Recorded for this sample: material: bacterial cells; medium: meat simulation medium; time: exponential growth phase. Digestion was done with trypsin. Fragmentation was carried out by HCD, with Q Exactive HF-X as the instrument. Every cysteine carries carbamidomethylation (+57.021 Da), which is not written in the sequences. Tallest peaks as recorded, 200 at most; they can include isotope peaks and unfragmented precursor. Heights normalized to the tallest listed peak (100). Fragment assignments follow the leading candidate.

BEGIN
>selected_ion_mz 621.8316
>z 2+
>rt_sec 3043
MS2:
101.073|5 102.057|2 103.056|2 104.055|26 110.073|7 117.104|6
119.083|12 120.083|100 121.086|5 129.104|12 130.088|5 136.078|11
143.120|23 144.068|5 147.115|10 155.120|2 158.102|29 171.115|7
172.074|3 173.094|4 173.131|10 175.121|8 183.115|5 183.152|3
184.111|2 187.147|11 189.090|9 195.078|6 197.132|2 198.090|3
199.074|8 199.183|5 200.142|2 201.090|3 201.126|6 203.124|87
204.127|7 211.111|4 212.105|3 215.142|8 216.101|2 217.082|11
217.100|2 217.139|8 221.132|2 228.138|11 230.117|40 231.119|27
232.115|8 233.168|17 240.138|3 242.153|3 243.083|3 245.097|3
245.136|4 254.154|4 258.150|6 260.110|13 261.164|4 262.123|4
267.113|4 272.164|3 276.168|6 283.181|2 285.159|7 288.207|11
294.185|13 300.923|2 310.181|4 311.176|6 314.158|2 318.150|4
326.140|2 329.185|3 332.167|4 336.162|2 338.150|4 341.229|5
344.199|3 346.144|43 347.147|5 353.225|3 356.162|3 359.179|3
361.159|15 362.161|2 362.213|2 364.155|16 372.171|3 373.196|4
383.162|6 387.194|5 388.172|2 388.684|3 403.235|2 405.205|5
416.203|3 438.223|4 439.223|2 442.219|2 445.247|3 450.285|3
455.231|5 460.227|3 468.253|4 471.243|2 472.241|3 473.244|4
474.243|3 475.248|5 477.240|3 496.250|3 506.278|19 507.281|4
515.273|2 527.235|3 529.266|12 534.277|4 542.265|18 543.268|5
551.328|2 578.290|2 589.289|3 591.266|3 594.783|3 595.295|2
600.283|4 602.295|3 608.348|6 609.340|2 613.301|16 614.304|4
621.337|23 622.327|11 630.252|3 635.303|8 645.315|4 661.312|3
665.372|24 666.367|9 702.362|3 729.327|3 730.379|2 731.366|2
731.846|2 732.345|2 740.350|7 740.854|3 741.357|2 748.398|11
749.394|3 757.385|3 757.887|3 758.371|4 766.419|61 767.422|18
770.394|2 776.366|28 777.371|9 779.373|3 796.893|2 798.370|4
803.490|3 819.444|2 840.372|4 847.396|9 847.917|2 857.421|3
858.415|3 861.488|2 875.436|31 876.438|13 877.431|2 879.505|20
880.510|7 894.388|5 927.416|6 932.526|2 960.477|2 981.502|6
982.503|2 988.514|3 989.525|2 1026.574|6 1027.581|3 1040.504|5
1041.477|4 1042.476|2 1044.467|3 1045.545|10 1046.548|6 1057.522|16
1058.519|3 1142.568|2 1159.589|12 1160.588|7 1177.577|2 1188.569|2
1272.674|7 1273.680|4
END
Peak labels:
m/z 120.083: F immonium
m/z 121.086: F immonium iso1
m/z 129.104: y1-H2O
m/z 130.088: y1-NH3
m/z 147.115: y1
m/z 189.090: a2
m/z 198.090: internal TGG-H2O
m/z 199.074: b2-H2O
m/z 216.101: internal TGG
m/z 217.082: b2
m/z 240.138: internal TGV-H2O
m/z 254.154: internal ITG-H2O
m/z 258.150: internal TGV
m/z 272.164: internal ITG
m/z 294.185: y2
m/z 329.185: internal ITGG
m/z 336.162: a3
m/z 344.199: internal TFI-H2O
m/z 346.144: b3-H2O
m/z 347.147: b3-H2O iso1
m/z 362.213: internal TFI
m/z 364.155: b3
m/z 477.240: b4
m/z 551.328: y5
m/z 578.290: b5
m/z 608.348: y6
m/z 665.372: y7
m/z 766.419: y8
m/z 767.422: y8 iso1
m/z 861.488: y9-H2O
m/z 879.505: y9
m/z 880.510: y9 iso1
m/z 1026.574: y10
m/z 1027.581: y10 iso1
Sequences that fit:
1) DTFITGGTGVFK (prob. 99%)
Modifications: none; Error: +15.6 ppm; Intensity explained: 28%; Bonds covered: 8 of 11; Measured neutral mass: 1241.649 Da; Residues whose order the peaks leave open: D1-T2, T8-V10
Apparently also in the isolation window: MVTQMLNGIVYAHEEK/3 at m/z 621.65, with b2 231.119, b3 332.167, y3 405.205, b4 460.227, y4 542.265, y5 613.301, y6 776.366, y7 875.436, b9 988.514, y9 1045.545, y10 1159.589, y11 1272.674